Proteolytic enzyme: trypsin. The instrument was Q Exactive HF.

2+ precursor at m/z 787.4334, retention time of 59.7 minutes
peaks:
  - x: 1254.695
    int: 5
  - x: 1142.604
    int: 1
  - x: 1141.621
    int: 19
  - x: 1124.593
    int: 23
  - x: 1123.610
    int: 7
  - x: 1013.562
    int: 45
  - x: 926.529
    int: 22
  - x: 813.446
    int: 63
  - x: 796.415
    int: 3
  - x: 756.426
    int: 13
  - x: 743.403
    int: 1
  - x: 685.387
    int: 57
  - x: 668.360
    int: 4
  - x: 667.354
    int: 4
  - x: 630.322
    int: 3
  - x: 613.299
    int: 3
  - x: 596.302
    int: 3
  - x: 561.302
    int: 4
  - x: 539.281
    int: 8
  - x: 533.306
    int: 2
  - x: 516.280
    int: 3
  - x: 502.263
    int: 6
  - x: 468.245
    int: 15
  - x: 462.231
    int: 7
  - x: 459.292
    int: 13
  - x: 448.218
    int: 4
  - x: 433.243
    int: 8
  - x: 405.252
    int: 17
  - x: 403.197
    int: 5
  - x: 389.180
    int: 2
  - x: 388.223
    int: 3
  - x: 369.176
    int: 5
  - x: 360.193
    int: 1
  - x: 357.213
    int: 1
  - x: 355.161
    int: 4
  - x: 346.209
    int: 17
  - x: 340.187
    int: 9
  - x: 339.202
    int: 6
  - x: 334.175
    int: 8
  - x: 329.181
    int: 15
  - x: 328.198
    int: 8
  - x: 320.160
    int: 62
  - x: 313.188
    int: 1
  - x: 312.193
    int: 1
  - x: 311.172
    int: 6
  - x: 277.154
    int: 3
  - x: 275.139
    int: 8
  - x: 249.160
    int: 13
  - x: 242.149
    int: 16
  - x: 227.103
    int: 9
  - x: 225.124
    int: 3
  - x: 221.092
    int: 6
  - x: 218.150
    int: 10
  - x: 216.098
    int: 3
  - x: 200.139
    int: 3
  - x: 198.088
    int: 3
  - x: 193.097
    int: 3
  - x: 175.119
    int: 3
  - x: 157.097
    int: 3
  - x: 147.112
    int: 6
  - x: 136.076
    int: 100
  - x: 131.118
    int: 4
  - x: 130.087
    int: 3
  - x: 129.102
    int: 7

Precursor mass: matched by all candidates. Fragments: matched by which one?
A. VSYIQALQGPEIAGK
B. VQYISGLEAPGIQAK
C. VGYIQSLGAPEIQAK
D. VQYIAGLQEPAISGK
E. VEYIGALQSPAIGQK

VGYIQSLGAPEIQAK (C). How many b and y ions does each candidate match? 1 for A, 6 for B, 15 for C, 1 for D and 1 for E.

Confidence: firm, 99%
Annotated peaks:
129.10 a2
130.09 y1-NH3
136.08 imm. Y
147.11 y1
157.10 b2
193.10 int GY-CO
198.09 int QS-H2O
200.14 y2-H2O
216.10 int QS
218.15 y2
221.09 int GY
227.10 int PE
242.15 int IQ
249.16 int YI-CO
277.15 int YI
313.19 int IQA
320.16 b3
328.20 y3-H2O
329.18 y3-NH3
334.18 int GYI
339.20 int LGAP
340.19 int PEI
346.21 y3
355.16 int GAPE
405.25 a4
433.24 b4
459.29 y4
462.23 int GYIQ
468.25 int PEIQ
533.31 a5
539.28 int PEIQA
561.30 b5
630.32 b6-H2O
668.36 y6-NH3
685.39 y6
743.40 b7-H2O
756.43 y7
796.42 y8-NH3
813.45 y8
926.53 y9
1013.56 y10
1123.61 y11-H2O
1124.59 y11-NH3
1141.62 y11
1254.70 y12